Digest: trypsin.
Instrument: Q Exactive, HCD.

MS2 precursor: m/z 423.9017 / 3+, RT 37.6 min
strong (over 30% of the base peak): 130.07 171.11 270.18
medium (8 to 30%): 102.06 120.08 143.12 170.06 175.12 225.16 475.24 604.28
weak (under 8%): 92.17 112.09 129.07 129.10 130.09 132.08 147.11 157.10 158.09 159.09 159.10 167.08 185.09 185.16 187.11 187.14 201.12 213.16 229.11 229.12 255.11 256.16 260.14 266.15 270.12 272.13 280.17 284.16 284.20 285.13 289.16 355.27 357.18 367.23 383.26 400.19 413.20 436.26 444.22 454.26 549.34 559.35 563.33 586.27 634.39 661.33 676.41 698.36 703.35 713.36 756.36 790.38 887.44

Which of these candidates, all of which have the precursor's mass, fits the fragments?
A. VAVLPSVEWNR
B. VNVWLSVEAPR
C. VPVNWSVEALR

It is A, VAVLPSVEWNR.

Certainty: 0.99
Identified fragments:
y1 175.12
y2 289.16
y3 475.24
y4 604.28
y5 703.35
y6 790.38
y7 887.44
y7^2 444.22
b2 171.11
b3 270.18
b4 383.26
y1-17 158.09
y2-17 272.13
y4-18 586.27
b6-18 549.34
a2 143.12
a4 355.27
internal PS-28 157.10
internal PS-18 167.08
internal PS 185.09
internal VL-28 185.16
internal SV 187.11
internal VE-28 201.12
internal VL 213.16
internal VE 229.12
internal PSV-18 266.15
internal PSV 284.16
internal AVL 284.20
internal PSVE 413.20
immonium E 102.06
immonium R-17 112.09
immonium W 159.09